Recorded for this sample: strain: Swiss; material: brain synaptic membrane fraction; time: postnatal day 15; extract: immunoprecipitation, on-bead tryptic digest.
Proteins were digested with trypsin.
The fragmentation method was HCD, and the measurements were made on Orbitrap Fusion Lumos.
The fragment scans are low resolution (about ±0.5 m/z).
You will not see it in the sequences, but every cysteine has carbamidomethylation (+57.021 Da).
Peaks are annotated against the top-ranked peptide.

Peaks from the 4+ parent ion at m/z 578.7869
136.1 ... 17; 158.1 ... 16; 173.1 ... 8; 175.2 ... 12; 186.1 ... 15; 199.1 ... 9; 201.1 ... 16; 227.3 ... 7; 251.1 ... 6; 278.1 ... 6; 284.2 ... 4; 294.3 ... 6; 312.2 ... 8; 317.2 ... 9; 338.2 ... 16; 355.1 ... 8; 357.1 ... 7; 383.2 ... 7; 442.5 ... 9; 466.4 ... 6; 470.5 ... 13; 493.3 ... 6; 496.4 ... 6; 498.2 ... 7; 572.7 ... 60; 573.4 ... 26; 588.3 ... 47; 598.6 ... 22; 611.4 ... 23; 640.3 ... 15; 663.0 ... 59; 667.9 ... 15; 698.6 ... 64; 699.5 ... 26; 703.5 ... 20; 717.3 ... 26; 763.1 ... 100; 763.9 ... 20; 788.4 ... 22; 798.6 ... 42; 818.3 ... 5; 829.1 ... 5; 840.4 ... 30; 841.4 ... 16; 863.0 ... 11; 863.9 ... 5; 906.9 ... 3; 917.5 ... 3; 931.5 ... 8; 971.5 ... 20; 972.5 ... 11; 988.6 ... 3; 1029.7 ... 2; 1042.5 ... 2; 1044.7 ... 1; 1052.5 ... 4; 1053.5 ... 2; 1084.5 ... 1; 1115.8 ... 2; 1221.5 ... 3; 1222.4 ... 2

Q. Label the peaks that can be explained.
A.
ion	m/z
y1	175.2
y2	338.2
y3^2+	251.1
y4	588.3
y5	717.3
y6	788.4
y7	917.5
b5	498.2
b6	611.4
b11^2+	598.6
b12^2+	663.0
b12^3+	442.5
b13^2+	698.6
b14^2+	763.1
b15^2+	798.6
b16^2+	863.0
b17^2+	906.9
y1-NH3	158.1
y8-NH3	971.5
immonium Y	136.1
y8-NH3 isotope	972.5

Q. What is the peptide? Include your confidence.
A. RQVGGLAEREVEAEAESYYR (very high, 99%)

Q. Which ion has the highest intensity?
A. Ion b14^2+ is the peak at m/z 763.1: the first 14 residues (RQVGGLAEREVEAE), charge 2+.